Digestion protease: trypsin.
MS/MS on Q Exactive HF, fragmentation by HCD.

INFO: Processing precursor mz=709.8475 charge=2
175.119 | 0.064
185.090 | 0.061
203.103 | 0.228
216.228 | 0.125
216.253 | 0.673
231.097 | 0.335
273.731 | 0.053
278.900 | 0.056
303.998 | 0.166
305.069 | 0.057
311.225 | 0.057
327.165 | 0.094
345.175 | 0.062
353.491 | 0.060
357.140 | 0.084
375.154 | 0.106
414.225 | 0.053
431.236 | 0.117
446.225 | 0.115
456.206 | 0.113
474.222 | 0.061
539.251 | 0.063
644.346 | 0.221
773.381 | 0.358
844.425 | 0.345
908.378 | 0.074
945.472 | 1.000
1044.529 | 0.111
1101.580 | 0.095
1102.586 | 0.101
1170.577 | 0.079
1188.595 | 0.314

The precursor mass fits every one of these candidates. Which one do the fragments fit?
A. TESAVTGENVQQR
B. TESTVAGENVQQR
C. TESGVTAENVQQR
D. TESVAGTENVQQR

The answer is TESGVTAENVQQR, option C.

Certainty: 99%
Marked peaks: 945.472 [y8] | 773.381 [y6] | 844.425 [y7] | 231.097 [b2] | 1188.595 [y11] | 203.103 [a2] | 644.346 [y5] | 431.236 [y3] | 446.225 [a5] | 456.206 [b5-18] | 1044.529 [y9] | 375.154 [b4] | 1102.586 [y10 13C] | 1101.580 [y10] | 357.140 [b4-18] | 1170.577 [y11-18] | 175.119 [y1] | 345.175 [SGVT internal] | 474.222 [b5]